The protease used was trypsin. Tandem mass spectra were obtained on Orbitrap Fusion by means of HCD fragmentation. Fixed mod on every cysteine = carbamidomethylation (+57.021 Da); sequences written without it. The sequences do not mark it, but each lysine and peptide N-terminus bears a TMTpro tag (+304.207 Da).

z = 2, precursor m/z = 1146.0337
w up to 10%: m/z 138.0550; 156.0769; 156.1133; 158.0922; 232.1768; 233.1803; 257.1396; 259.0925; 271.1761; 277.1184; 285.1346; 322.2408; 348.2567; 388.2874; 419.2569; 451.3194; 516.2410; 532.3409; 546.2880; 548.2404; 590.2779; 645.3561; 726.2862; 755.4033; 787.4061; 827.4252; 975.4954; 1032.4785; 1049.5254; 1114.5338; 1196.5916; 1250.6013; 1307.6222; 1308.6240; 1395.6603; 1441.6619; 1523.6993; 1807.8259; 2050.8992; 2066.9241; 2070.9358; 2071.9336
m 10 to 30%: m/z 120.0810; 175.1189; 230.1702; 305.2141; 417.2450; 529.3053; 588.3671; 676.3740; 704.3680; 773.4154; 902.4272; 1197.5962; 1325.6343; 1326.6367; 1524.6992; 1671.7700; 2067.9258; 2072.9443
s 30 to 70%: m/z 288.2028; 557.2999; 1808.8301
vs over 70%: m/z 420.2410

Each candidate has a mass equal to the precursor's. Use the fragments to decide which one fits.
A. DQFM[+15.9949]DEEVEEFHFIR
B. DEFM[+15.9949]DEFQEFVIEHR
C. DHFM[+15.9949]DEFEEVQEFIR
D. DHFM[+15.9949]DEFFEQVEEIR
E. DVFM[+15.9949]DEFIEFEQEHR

D, sequence DHFM[+15.9949]DEFFEQVEEIR.

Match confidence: near certain, 99%
Assignments: 120.08 (imm. F) | 158.09 (y1-NH3) | 175.12 (y1) | 257.14 (int HF-CO) | 259.09 (int EE) | 271.18 (y2-NH3) | 277.12 (int EF) | 285.13 (int HF) | 288.20 (y2) | 305.21 (intact tag) | 417.25 (y3) | 420.24 (b1) | 529.31 (a2) | 546.29 (y4) | 557.30 (b2) | 645.36 (y5) | 676.37 (a3) | 704.37 (b3) | 755.40 (y6-H2O) | 773.42 (y6) | 787.41 (b4-CH4SO) | 902.43 (b5-CH4SO) | 1049.53 (y8) | 1196.59 (y9) | 1307.62 (y10-H2O) | 1308.62 (y10-H2O isotope) | 1325.63 (y10) | 1326.64 (y10 isotope) | 1523.70 (y12-CH4SO) | 1807.83 (y14-CH4SO)